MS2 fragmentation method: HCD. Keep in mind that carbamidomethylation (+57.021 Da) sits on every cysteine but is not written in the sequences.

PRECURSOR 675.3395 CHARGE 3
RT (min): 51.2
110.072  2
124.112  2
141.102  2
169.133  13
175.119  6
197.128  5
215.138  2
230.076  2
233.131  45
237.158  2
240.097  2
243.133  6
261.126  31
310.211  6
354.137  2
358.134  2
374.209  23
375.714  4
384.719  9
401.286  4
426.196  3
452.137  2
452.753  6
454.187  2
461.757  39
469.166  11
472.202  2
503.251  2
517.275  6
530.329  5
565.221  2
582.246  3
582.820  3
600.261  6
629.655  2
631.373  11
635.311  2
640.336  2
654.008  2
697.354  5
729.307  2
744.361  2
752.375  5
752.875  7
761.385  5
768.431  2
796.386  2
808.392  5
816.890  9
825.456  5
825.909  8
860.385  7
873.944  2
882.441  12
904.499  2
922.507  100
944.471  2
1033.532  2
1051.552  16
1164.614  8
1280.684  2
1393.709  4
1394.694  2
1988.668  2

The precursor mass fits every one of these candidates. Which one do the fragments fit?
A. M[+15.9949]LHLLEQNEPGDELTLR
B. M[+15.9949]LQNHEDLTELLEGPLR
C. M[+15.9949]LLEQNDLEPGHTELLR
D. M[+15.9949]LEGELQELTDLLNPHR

Answer: C
Matches (b and y ions) = 4 for A, 4 for B, 21 for C and 3 for D.

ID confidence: very high, 99%
Fragment matches: 110.072 H immonium | 175.119 y1 | 197.128 b2-64 | 215.138 internal-LE-28 | 230.076 internal-ND | 233.131 a2 | 243.133 internal-LE | 261.126 b2 | 310.211 b3-64 | 358.134 internal-QND | 374.209 b3 | 375.714 y6-18^2 | 384.719 y6^2 | 401.286 y3 | 452.753 y8-18^2 | 461.757 y8^2 | 472.202 internal-NDLE | 503.251 b4 | 517.275 y9-18^2 | 530.329 y4 | 582.820 y10^2 | 631.373 y5 | 635.311 internal-PGHTEL | 640.336 y11^2 | 654.008 precursor-64^3 | 697.354 y12^2 | 752.375 y13-18^2 | 752.875 y13-17^2 | 761.385 y13^2 | 768.431 y6 | 796.386 b7-64 | 816.890 y14-18^2 | 825.456 y7 | 825.909 y14^2 | 860.385 b7 | 873.944 y15-17^2 | 882.441 y15^2 | 904.499 y8-18 | 922.507 y8 | 1033.532 y9-18 | 1051.552 y9 | 1393.709 y12